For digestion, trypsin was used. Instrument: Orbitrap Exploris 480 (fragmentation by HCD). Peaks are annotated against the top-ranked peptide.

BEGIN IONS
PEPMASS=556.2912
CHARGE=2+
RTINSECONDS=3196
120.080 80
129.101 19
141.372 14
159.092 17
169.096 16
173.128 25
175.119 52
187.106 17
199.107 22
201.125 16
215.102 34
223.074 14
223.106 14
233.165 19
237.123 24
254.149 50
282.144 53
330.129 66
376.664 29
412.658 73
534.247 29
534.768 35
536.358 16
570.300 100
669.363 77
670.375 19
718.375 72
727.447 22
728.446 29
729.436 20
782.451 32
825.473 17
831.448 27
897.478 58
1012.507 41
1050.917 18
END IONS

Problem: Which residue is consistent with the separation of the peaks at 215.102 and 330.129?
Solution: The match is aspartate (D): gap 115.027, residue mass 115.027.

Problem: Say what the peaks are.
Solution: 175.119 y1; 570.300 y4; 669.363 y5; 782.451 y6; 897.478 y7; 1012.507 y8; 215.102 b2; 330.129 b3; 187.106 a2; 173.128 internal-VT-CO; 201.125 internal-VT; 120.080 imm. F

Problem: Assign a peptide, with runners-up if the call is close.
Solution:
1) VDDLVTFFR, firm

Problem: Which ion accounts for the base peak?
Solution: Identity of m/z 570.300: y4 - the last 4 residues (TFFR), charge 1+.

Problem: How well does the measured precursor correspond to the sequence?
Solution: Theoretical m/z 556.2928; mass error -2.8 ppm.